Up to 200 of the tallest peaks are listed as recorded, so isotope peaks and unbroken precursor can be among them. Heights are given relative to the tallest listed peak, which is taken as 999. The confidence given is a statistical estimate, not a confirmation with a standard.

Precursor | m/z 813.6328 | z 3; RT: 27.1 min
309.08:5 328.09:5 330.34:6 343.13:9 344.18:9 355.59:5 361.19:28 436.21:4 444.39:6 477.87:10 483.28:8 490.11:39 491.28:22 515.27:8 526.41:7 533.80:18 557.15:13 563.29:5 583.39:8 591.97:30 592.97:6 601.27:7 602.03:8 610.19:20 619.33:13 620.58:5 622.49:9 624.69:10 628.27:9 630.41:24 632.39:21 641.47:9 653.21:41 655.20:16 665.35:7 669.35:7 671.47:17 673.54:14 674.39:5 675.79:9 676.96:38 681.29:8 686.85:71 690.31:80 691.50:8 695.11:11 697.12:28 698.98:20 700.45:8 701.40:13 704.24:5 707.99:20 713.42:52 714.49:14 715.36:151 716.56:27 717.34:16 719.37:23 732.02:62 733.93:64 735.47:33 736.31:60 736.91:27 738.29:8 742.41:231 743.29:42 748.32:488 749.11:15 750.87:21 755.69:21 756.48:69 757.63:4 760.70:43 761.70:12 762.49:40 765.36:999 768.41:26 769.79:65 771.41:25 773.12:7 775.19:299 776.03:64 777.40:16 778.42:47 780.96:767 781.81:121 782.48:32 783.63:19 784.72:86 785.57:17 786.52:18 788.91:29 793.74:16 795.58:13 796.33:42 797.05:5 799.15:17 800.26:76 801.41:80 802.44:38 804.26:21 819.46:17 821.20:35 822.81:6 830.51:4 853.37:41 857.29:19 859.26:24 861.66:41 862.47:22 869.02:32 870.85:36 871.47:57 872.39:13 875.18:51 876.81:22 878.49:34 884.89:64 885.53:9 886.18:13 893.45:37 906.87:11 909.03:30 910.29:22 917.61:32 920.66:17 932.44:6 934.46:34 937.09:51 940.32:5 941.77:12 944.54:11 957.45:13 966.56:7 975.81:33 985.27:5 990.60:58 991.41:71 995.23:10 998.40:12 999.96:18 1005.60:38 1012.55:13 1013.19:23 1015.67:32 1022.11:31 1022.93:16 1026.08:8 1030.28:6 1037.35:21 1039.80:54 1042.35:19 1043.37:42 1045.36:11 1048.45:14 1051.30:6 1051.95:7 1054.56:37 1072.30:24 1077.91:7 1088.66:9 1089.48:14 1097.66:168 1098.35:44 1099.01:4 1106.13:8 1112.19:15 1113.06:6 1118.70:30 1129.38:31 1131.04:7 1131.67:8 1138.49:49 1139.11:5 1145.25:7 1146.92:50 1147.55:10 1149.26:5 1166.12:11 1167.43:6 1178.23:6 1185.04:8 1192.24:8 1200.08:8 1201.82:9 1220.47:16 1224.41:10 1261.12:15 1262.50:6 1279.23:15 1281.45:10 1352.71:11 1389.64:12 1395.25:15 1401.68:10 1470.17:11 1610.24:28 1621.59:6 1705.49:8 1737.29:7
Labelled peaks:
361.19: y3
490.11: y4
690.31: y6
934.46: y8
784.72: y13^2+
884.89: y15^2+
800.26: b7
871.47: b8
1043.37: b10
1039.80: b18^2+
1097.66: b19^2+
801.41: y7-H2O
771.41: y14-H3PO4^2+
853.37: b8-H2O
780.96: precursor-H3PO4^3+
691.50: y6 M+1
802.44: y7-H2O M+1
872.39: b8 M+1
Top candidate: EREAANEAGDS[Phospho]S[Phospho]QDEAEEDVK (99%)
Elemental formula: C88H141N27O50P2
Calculated mass: 2437.8796 Da
Explained intensity: 23%
Bond coverage: 9 of 20
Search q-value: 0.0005
Source protein: DNA-directed RNA polymerase III subunit RPC5 (Polr3e, Q9CZT4)
Residues: 151-171
Taxon: Mus musculus
Observed mass: 2437.877 Da

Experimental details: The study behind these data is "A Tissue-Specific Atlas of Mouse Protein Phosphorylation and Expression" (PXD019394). Biological source: Mus musculus. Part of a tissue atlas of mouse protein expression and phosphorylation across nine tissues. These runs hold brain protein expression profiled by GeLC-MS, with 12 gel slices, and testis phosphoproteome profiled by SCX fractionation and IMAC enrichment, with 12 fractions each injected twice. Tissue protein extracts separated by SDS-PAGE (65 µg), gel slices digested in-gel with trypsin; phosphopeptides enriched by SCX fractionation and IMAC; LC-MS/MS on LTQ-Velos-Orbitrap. Peptides were produced with trypsin as the protease. Fragmentation technique: CID. Fragment masses are of low resolution, good to about 0.5 m/z.